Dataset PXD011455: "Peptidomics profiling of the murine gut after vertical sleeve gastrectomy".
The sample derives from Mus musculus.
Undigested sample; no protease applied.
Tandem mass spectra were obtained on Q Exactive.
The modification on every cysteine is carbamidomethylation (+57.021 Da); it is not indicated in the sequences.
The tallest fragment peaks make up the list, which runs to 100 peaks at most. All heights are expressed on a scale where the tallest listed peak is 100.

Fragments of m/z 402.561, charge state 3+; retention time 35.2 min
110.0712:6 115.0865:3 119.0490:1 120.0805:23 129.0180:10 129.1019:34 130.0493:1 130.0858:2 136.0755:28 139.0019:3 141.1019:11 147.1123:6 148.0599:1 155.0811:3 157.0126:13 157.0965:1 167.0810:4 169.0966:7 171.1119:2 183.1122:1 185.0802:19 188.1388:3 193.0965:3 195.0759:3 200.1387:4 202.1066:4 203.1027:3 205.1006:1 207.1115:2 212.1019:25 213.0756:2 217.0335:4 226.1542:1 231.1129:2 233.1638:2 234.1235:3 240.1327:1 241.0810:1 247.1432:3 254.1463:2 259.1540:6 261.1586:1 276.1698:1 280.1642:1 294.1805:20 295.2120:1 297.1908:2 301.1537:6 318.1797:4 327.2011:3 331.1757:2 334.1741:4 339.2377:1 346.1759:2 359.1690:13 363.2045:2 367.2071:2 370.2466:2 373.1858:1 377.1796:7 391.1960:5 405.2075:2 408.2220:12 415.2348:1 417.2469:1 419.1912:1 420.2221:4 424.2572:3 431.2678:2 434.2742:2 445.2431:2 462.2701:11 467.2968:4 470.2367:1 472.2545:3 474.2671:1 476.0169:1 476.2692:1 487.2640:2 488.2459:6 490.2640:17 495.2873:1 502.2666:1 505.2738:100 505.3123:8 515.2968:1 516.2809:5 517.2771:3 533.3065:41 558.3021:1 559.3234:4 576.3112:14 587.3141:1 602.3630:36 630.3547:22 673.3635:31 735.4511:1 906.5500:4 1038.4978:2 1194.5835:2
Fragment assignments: 147.1123 (y1 +K) | 294.1805 (y2 +F) | 408.2220 (y3 +N) | 505.2738 (y4 +P) | 576.3112 (y5 +A) | 673.3635 (y6 +P) | 200.1387 (b2 +AK) | 370.2466 (b4 +IG) | 533.3065 (b5 +Y) | 630.3547 (b6 +P) | 129.1019 (y1-H2O) | 130.0858 (y1-NH3) | 276.1698 (y2-H2O) | 391.1960 (y3-NH3) | 487.2640 (y4-H2O) | 488.2459 (y4-NH3) | 183.1122 (b2-NH3) | 295.2120 (b3-H2O) | 515.2968 (b5-H2O) | 516.2809 (b5-NH3) | 505.3123 (a5) | 602.3630 (a6) | 141.1019 (int(PA-CO)) | 169.0966 (int(PA)) | 171.1119 (int(IG)) | 212.1019 (int(PN)) | 334.1741 (int(IGY)) | 359.1690 (int(PNF)) | 462.2701 (int(KIGY)) | 120.0805 (imm(F)) | 136.0755 (imm(Y))
Likeliest peptide: AKIGYPAPNFK, probability 99%
Modifications: none | Elemental formula: C58H88N14O14 | Calculated monoisotopic mass: 1204.6604 Da | Matched intensity: 69% | Backbone bonds with an ion: 8 of 10 | Measured neutral mass: 1204.661 Da | Order taken from the database: A1-K2, I3-G4